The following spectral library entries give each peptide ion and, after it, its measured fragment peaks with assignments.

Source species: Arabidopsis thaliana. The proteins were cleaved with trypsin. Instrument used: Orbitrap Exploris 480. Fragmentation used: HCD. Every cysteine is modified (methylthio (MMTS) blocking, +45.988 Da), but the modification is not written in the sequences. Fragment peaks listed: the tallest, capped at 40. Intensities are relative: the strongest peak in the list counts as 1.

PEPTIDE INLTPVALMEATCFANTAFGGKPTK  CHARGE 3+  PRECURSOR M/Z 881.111
120.08,0.224 (F immonium)
136.08,0.097
169.13,0.120 (int(PV-CO))
183.11,0.115
197.13,0.111 (int(PV))
200.14,0.151 (a2)
211.11,0.116 (b2-NH3)
213.09,0.078
215.14,0.116 (int(LT))
227.29,0.179
227.30,0.173
228.14,1.000 (b2)
230.11,0.874
268.17,0.266 (int(PVA))
329.18,0.110 (int(NLT))
341.22,0.294 (b3)
345.21,0.220 (y3)
353.26,0.106
369.22,0.085 (int(TPVA))
381.25,0.228 (int(PVAL))
397.25,0.067
425.24,0.086 (b4-NH3)
442.27,0.141 (b4)
587.35,0.192 (y6)
641.34,0.103 (int(PVALME))
712.37,0.070
734.42,0.131 (y7)
805.46,0.116 (y8)
906.51,0.103 (y9)
1020.56,0.146 (y10)
1091.59,0.146 (y11)
1100.54,0.209 (y21^2+)
1101.04,0.348 (y21^2+ iso1)
1151.06,0.120 (y22^2+)
1238.66,0.128 (y12)
1387.65,0.184 (y13)
1488.70,0.229 (y14)
1559.74,0.190 (y15)
1688.80,0.156 (y16)
1819.82,0.107 (y17)
Confidence: 0.99

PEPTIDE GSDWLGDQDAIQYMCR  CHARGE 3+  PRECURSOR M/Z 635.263
120.08,0.119
127.85,0.082
136.08,0.155 (Y immonium)
147.70,0.079
148.76,0.070
156.19,0.072
159.09,0.373 (W immonium)
173.13,0.078
175.12,0.120 (y1)
177.03,0.081
202.32,0.070
223.72,0.083
227.30,1.000
241.67,0.087
242.08,0.104 (b3-H2O)
315.48,0.077
364.64,0.084
376.87,0.077
418.17,0.107
453.10,0.080
455.16,0.135 (y3)
469.18,0.070
489.75,0.084
527.82,0.078
559.25,0.100 (b5)
599.85,0.070
602.30,0.098
618.22,0.610 (y4)
639.46,0.074
678.04,0.077
729.25,0.202 (y5-NH3)
746.28,0.694 (y5)
859.37,0.239 (b8)
930.40,0.136 (y7)
1045.43,0.208 (b10)
1787.10,0.084
Confidence: 0.99